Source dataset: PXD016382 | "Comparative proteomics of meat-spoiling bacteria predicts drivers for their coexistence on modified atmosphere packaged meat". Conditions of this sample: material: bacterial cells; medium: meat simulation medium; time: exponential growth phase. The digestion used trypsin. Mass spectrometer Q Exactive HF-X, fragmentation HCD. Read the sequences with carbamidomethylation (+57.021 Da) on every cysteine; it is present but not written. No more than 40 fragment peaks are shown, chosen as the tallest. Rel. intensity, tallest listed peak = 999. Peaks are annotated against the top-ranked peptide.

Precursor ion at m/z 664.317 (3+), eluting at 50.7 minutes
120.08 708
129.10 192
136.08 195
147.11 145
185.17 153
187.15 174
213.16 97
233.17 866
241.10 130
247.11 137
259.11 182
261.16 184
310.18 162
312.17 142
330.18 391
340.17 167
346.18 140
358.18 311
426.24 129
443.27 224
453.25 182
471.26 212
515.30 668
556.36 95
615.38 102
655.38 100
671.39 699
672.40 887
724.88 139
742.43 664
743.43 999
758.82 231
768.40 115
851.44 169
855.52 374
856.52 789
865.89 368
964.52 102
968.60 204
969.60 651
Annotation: 147.11 is y1 +K, 310.18 is y2 +Y, 758.82 is y12++, 865.89 is y14++ +TI, 261.16 is b2 +FI, 129.10 is y1-H2O, 233.17 is a2, 120.08 is immonium F, 136.08 is immonium Y
Best match: FITISCHDCGFTELYK (0.90)
Formula: C89H131N21O27S2; Monoisotopic mass: 1989.8965 Da; Intensity explained: 24%
Another precursor seems to contribute: GGSGVLLAGVPGVSR, charge 2, m/z 663.39; its peaks: 259.11 is b4, 358.18 is b5, 471.26 is b6, 515.30 is y5, 655.38 is b8, 671.39 is y7, 742.43 is y8, 855.52 is y9, 968.60 is y10